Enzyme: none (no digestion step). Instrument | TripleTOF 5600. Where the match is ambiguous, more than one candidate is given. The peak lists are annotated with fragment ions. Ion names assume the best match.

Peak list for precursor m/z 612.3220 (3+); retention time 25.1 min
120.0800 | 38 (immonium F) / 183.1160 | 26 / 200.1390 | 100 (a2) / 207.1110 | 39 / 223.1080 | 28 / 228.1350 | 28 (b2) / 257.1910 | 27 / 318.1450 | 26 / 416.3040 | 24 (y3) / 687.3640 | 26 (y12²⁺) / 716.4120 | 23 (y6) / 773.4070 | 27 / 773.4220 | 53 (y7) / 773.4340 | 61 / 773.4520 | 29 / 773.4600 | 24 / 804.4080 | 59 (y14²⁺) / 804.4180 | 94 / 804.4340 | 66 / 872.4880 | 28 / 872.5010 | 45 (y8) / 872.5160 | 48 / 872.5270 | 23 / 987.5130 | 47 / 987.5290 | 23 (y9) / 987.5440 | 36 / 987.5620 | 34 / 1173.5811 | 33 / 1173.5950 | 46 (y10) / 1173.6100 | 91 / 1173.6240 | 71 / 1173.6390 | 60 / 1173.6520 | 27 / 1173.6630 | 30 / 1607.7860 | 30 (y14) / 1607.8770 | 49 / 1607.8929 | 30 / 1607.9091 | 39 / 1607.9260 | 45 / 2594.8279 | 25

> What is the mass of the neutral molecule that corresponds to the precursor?
A neutral mass of 1833.944 Da follows from (m/z − 1.00728) × 3.

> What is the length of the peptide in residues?
It contains 16 residues.

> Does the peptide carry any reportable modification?
None to report.

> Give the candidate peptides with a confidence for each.
NISFTVWDVGGQDKIR - firm, 99%

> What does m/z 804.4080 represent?
The peak at m/z 804.4080 comes from y14²⁺, that is, the last 14 residues (SFTVWDVGGQDKIR), charge 2+.

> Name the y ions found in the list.
y3, y6, y7, y8, y9, y10, y12 and y14.

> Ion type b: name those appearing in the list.
b2.